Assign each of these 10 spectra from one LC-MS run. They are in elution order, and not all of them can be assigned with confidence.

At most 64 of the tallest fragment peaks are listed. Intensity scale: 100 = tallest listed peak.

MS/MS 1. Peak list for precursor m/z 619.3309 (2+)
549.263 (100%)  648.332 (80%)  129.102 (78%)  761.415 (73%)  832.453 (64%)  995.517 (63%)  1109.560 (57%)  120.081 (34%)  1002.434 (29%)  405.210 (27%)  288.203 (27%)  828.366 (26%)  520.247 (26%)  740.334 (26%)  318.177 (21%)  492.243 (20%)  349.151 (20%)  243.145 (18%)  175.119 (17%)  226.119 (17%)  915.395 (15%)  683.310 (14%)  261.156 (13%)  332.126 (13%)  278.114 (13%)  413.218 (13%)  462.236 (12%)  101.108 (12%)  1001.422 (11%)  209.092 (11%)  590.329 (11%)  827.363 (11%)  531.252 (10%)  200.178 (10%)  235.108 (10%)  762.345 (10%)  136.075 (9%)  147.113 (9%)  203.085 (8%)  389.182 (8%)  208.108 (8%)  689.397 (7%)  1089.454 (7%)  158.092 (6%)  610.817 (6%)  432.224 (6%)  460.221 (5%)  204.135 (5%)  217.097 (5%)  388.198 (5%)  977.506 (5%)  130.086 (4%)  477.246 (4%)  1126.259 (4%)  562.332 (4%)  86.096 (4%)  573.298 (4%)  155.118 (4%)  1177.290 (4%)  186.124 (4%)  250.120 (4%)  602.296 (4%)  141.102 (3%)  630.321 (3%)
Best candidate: KNYALVGSSGGGK
Confidence in the match: firm, 99%
Peak identities: [(86.096, "imm. L/I"), (101.108, "a1"), (129.102, "y1-18"), (130.086, "y1-17"), (136.075, "imm. Y"), (147.113, "y1"), (186.124, "y2-18"), (204.135, "y2"), (226.119, "b2-17"), (243.145, "b2"), (250.120, "NY-28 internal"), (261.156, "y3"), (278.114, "NY internal"), (318.177, "y4"), (349.151, "NYA internal"), (388.198, "b3-18"), (389.182, "b3-17"), (405.210, "y5"), (460.221, "b4-17"), (462.236, "NYAL internal"), (477.246, "b4"), (492.243, "y6"), (531.252, "y7-18"), (549.263, "y7"), (562.332, "a5"), (573.298, "b5-17"), (590.329, "b5"), (610.817, "parent-17(2+)"), (630.321, "y8-18"), (648.332, "y8"), (689.397, "b6"), (761.415, "y9"), (832.453, "y10"), (977.506, "b10"), (995.517, "y11"), (1109.560, "y12")]
Apparently also in the isolation window: FSSSSGYGGGSSR, charge 2, m/z 618.27; its peaks: y1 175.119, b2 235.108, y6 520.247, y7 683.310, y8 740.334, y9 827.363

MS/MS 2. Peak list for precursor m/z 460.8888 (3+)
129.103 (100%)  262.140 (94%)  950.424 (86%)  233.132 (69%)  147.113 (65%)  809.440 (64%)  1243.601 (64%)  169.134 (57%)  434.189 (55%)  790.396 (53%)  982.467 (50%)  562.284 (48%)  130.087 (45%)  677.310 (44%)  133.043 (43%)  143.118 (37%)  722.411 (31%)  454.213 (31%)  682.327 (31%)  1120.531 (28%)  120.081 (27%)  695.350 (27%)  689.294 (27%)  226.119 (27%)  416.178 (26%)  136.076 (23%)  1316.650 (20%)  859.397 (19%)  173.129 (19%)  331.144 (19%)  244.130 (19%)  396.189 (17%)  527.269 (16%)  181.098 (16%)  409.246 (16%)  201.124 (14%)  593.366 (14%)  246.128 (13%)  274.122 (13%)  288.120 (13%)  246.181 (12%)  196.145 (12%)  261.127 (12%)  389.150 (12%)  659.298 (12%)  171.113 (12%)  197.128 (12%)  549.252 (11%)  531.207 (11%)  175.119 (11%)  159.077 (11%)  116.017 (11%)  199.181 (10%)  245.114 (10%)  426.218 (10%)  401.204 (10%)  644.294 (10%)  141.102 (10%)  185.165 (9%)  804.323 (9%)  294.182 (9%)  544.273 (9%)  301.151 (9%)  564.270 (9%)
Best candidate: M(+15.99)LGLC(+57.02)LDKGDDK
Confidence in the match: firm, 99%
Peak identities: [(129.103, "y1-18"), (130.087, "y1-17"), (133.043, "imm. C(cam)"), (147.113, "y1"), (197.128, "b2-64"), (233.132, "a2"), (244.130, "y2-18"), (245.114, "y2-17"), (261.127, "b2"), (262.140, "y2"), (301.151, "DKG internal"), (331.144, "GLC(+57.02) internal"), (389.150, "C(+57.02)LD internal"), (416.178, "y4-18"), (434.189, "y4"), (527.269, "b5-64"), (544.273, "y5-18"), (562.284, "y5"), (659.298, "y6-18"), (677.310, "y6"), (790.396, "y7"), (950.424, "y8"), (1120.531, "y10")]
Apparently also in the isolation window: LSEALYVK, charge 2, m/z 461.77; its peaks: b2 201.124, y2 246.181, b4 401.204, y3 409.246, y5 593.366, y6 722.411, y7 809.440

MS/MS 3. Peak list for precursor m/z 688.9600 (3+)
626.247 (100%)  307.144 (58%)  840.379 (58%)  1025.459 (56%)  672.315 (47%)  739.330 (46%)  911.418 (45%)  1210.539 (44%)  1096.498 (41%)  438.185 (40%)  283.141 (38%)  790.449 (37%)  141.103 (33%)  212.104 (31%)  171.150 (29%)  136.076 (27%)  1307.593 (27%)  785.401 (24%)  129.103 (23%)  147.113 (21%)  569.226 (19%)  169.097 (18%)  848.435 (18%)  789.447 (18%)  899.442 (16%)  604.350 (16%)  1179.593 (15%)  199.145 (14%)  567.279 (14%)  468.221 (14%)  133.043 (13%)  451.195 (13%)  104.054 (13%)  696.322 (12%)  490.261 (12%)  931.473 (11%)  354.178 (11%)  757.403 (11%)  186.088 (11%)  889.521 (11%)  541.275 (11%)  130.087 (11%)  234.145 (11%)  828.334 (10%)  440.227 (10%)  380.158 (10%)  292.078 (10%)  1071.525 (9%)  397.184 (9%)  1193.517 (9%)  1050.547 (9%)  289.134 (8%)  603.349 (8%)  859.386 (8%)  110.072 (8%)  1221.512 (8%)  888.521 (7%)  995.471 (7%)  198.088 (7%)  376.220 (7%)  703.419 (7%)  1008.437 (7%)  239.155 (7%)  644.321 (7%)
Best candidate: TQHSVC(+57.02)DYNTYEGFESK
Confidence in the match: good, 90%
Peak identities: [(110.072, "imm. H"), (129.103, "y1-18"), (130.087, "y1-17"), (133.043, "imm. C(cam)"), (136.076, "imm. Y"), (147.113, "y1"), (212.104, "b2-18"), (234.145, "y2"), (567.279, "y5"), (696.322, "y6"), (828.334, "b7"), (859.386, "y7")]
Apparently also in the isolation window: APNANATIGMMC(+57.02)K, charge 2, m/z 689.82; its peaks: b2 169.097, b3 283.141, y2 307.144, b4 354.178, y3 438.185, b5 468.221, y4 569.226, y5 626.247, y6 739.330, y7 840.379, y8 911.418, y9 1025.459, y10 1096.498, y11 1210.539, y12 1307.593

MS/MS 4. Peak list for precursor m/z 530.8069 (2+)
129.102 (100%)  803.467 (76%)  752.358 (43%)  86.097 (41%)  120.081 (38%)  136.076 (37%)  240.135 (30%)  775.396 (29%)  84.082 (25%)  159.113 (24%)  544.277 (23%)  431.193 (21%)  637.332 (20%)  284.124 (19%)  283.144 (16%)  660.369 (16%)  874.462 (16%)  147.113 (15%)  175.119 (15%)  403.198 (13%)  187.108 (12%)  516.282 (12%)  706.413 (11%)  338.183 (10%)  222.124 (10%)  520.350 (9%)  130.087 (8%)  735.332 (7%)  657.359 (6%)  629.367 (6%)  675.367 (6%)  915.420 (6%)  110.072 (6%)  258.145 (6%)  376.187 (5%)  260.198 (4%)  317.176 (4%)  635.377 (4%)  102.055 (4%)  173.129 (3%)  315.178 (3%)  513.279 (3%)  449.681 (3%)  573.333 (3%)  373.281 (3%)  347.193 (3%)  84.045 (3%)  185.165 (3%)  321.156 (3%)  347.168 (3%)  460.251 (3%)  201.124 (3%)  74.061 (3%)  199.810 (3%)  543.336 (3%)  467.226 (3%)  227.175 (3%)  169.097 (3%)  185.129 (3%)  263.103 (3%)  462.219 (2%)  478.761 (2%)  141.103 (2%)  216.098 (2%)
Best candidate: EKPADFLLK
Confidence in the match: firm, 99%
Peak identities: [(84.045, "imm. E-18"), (84.082, "imm. K-17"), (86.097, "imm. L/I"), (102.055, "a1"), (120.081, "imm. F"), (129.102, "y1-18"), (130.087, "y1-17"), (147.113, "y1"), (240.135, "b2-18"), (258.145, "b2"), (260.198, "y2"), (284.124, "PAD internal"), (373.281, "y3"), (376.187, "DFL internal"), (431.193, "PADF internal"), (520.350, "y4"), (544.277, "PADFL internal"), (635.377, "y5"), (657.359, "PADFLL internal"), (706.413, "y6"), (803.467, "y7")]
Apparently also in the isolation window: FYDGIEYR, charge 2, m/z 531.75; its peaks: y1 175.119, y2 338.183, y3 467.226, y5 637.332, y6 752.358, y7 915.420

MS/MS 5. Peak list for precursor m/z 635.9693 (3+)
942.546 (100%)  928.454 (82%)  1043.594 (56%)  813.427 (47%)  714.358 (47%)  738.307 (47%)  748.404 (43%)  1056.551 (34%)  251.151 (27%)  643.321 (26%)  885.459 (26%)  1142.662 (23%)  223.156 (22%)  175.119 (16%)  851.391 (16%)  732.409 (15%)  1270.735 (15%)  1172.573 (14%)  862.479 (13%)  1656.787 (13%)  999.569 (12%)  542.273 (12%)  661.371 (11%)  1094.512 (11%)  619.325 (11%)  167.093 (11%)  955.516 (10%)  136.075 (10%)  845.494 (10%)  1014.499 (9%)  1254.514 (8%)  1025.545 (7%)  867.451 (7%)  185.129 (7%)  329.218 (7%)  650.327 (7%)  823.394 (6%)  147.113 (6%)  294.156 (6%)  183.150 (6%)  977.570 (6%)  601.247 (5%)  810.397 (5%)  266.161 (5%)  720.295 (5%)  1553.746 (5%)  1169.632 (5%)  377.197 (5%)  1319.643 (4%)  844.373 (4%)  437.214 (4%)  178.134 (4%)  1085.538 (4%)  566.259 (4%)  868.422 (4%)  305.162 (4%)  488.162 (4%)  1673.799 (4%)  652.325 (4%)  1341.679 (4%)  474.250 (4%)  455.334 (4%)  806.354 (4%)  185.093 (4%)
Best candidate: NTHSFFSAEHSMEILR
Confidence in the match: firm, 99%
Peak identities: [(175.119, "y1"), (661.371, "y5"), (748.404, "y6"), (867.451, "y7-18"), (885.459, "y7"), (1014.499, "y8"), (1085.538, "y9"), (1172.573, "y10"), (1319.643, "y11"), (1553.746, "y13")]
Apparently also in the isolation window: HLGEEGDIKDVATGYFR, charge 3, m/z 636.32; its peaks: b2 251.151, b4 437.214, y4 542.273, b5 566.259, y5 643.321, y6 714.358, b7 738.307, y7 813.427, b8 851.391, y8 928.454, y9 1056.551, b10 1094.512, y10 1169.632, y12 1341.679, y15 1656.787

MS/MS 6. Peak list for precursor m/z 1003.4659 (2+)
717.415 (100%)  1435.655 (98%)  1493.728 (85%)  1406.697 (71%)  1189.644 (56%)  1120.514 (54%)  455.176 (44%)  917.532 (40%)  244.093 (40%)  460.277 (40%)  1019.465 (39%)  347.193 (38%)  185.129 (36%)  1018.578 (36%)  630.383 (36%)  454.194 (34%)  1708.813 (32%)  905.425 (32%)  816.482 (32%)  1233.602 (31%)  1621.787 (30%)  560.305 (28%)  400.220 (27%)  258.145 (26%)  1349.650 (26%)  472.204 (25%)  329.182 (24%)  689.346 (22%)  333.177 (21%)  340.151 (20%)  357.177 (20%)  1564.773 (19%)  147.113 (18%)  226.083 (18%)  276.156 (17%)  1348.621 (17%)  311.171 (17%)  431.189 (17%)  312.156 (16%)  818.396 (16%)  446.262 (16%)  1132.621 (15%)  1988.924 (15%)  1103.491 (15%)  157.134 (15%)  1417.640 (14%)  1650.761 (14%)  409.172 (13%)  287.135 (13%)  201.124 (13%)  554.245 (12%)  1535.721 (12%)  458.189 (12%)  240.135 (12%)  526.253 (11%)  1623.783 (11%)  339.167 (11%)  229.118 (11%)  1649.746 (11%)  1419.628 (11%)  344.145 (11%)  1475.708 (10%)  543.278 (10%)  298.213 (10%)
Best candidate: QDIDVSDLTNSEENLGEK
Confidence in the match: firm, 99%
Peak identities: [(147.113, "y1"), (201.124, "DI-28 internal"), (226.083, "b2-18"), (229.118, "DI internal"), (244.093, "b2"), (258.145, "y2-18"), (276.156, "y2"), (329.182, "a3"), (333.177, "y3"), (339.167, "b3-18"), (340.151, "b3-17"), (344.145, "DID internal"), (357.177, "b3"), (446.262, "y4"), (454.194, "b4-18"), (455.176, "b4-17"), (472.204, "b4"), (543.278, "y5-17"), (554.245, "b5-17"), (560.305, "y5"), (689.346, "y6"), (818.396, "y7"), (905.425, "y8"), (1019.465, "y9"), (1103.491, "y10-17"), (1120.514, "y10"), (1233.602, "y11"), (1348.621, "y12"), (1417.640, "y13-18"), (1435.655, "y13"), (1649.746, "y15"), (1650.761, "y15 M+1")]
Apparently also in the isolation window: IAISGASGC(+57.02)GNTTVSGLLAEK, charge 2, m/z 1003.52; its peaks: b2 185.129, b3 298.213, y3 347.193, y4 460.277, y6 630.383, y7 717.415, y8 816.482, y9 917.532, y10 1018.578, y11 1132.621, y12 1189.644, y14 1406.697, y15 1493.728, y16 1564.773, y17 1621.787, y18 1708.813

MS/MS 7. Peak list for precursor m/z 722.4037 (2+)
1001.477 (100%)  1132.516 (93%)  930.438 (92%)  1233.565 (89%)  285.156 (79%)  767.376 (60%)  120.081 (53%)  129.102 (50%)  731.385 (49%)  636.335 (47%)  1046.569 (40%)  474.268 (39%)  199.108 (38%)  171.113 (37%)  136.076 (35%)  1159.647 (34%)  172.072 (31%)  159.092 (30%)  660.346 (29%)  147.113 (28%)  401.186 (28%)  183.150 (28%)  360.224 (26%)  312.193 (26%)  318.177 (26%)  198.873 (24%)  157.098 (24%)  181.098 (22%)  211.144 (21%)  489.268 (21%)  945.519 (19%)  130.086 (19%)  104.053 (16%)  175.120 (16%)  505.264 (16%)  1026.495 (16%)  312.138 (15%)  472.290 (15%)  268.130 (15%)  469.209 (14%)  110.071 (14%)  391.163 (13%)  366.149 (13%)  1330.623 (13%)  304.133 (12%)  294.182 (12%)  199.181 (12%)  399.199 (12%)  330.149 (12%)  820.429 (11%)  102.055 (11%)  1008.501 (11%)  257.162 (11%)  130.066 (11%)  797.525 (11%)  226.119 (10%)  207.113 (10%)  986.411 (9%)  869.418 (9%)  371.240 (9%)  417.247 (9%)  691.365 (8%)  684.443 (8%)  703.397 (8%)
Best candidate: NGLLTTIAWGVGNK
Confidence in the match: firm, 99%
Peak identities: [(129.102, "y1-18"), (130.086, "y1-17"), (147.113, "y1"), (159.092, "imm. W"), (172.072, "b2"), (257.162, "a3"), (268.130, "b3-17"), (285.156, "b3"), (318.177, "y3"), (417.247, "y4"), (474.268, "y5"), (660.346, "y6"), (731.385, "y7"), (945.519, "y9"), (1046.569, "y10"), (1159.647, "y11")]
Apparently also in the isolation window: LPTMAYMFENVK, charge 2, m/z 722.36; its peaks: b2 211.144, b3 312.193, y3 360.224, y4 489.268, y5 636.335, y6 767.376, y7 930.438, y8 1001.477, y9 1132.516, y10 1233.565, y11 1330.623

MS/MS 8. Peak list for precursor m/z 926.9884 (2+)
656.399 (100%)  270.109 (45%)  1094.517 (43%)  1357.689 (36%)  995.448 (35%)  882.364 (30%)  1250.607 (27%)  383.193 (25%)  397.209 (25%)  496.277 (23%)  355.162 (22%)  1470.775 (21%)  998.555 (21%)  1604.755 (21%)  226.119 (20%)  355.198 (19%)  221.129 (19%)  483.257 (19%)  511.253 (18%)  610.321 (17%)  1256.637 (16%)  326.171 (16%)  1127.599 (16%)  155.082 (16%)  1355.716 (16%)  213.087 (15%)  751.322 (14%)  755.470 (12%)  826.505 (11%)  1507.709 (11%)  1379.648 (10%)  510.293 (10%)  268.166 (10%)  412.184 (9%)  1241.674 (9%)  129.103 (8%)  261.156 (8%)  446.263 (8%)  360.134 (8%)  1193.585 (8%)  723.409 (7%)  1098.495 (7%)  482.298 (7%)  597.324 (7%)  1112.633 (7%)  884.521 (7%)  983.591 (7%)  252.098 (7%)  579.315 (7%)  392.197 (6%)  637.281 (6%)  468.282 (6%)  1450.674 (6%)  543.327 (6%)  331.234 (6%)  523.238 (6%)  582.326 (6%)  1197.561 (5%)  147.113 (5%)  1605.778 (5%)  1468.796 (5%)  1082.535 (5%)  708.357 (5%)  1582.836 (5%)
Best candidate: DPGLLTEEGDAVPLDAIK
Confidence in the match: good, 90%
Peak identities: [(129.103, "y1-18"), (147.113, "y1"), (155.082, "PG internal"), (213.087, "b2"), (252.098, "b3-18"), (268.166, "PGL internal"), (270.109, "b3"), (326.171, "PLD internal"), (331.234, "y3"), (355.198, "a4"), (383.193, "b4"), (397.209, "PLDA internal"), (446.263, "y4"), (468.282, "a5"), (482.298, "PGLLT internal"), (496.277, "b5"), (510.293, "PLDAI internal"), (579.315, "b6-18"), (597.324, "b6"), (656.399, "y6"), (708.357, "b7-18"), (755.470, "y7"), (826.505, "y8"), (998.555, "y10"), (1098.495, "b11"), (1127.599, "y11"), (1197.561, "b12"), (1256.637, "y12"), (1357.689, "y13"), (1470.775, "y14")]
Apparently also in the isolation window: TFPGAEGVVIMNNMMNK, charge 2, m/z 926.94; its peaks: y2 261.156, y3 392.197, y4 523.238, y5 637.281, y6 751.322, y7 882.364, y8 995.448, y9 1094.517, y10 1193.585, y11 1250.607, y12 1379.648, y14 1507.709, y15 1604.755

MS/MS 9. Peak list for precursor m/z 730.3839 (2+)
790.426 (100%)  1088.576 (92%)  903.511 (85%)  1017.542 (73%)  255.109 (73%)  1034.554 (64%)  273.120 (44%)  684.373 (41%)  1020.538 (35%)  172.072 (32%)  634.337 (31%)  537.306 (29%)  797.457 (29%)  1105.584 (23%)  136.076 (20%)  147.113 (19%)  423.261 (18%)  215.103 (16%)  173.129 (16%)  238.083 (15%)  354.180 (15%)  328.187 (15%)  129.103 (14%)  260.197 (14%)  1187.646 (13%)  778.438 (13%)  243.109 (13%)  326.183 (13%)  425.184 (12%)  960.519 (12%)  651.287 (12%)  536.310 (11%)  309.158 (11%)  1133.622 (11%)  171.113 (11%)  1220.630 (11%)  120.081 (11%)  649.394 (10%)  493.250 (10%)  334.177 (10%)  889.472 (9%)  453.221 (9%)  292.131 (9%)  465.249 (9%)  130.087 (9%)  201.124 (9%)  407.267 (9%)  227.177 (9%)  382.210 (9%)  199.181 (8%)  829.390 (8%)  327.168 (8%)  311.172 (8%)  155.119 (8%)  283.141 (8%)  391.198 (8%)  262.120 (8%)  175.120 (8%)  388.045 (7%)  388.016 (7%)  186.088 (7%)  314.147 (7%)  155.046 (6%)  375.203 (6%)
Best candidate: GNTVAGYLFNYLK
Confidence in the match: firm, 99%
Peak identities: [(120.081, "imm. F"), (129.103, "y1-18"), (130.087, "y1-17"), (136.076, "imm. Y"), (147.113, "y1"), (155.046, "b2-17"), (171.113, "VA internal"), (172.072, "b2"), (173.129, "TV-28 internal"), (201.124, "TV internal"), (255.109, "b3-18"), (260.197, "y2"), (262.120, "FN internal"), (273.120, "b3"), (292.131, "AGY internal"), (334.177, "GYL internal"), (354.180, "b4-18"), (375.203, "LFN internal"), (391.198, "NYL internal"), (423.261, "y3"), (425.184, "FNY internal"), (537.306, "y4"), (684.373, "y5"), (797.457, "y6"), (960.519, "y7"), (1017.542, "y8"), (1088.576, "y9"), (1187.646, "y10")]
Apparently also in the isolation window: VDLLNQEIEFLK, charge 2, m/z 730.91; its peaks: b2 215.103, b3 328.187, y3 407.267, y4 536.310, y5 649.394, y6 778.438, y8 1020.538, y9 1133.622

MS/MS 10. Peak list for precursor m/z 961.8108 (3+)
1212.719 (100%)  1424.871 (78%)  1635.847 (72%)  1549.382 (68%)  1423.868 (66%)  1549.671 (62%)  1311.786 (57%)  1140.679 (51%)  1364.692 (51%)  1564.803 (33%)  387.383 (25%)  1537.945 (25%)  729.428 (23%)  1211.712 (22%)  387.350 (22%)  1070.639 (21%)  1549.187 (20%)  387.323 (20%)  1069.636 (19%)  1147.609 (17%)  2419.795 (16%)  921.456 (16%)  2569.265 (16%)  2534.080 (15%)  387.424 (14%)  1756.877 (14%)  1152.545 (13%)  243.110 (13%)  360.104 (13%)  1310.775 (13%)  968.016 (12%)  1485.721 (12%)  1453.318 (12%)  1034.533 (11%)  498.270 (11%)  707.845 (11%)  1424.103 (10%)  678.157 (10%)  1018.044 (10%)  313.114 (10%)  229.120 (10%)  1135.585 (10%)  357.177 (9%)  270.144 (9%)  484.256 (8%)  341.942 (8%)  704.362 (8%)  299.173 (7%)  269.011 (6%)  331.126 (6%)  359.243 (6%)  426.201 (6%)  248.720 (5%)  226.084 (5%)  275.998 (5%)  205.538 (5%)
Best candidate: SSSSIEEMVANIASITQTIDKTDDSIK
Confidence in the match: tentative, 60%
Peak identities: [(331.126, "b4-18"), (921.456, "y8"), (1034.533, "y9"), (1135.585, "y10"), (1364.692, "y12"), (1564.803, "y14"), (1635.847, "y15")]

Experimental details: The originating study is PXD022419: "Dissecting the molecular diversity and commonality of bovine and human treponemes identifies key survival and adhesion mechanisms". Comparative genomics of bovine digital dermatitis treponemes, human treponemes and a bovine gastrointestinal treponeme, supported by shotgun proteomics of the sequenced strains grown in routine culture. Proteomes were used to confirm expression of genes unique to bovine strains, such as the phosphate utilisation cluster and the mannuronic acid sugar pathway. Sample details: organism: Treponema phagedenis; material: cell pellet. Cleavage enzyme: trypsin. Spectrometer: Q Exactive.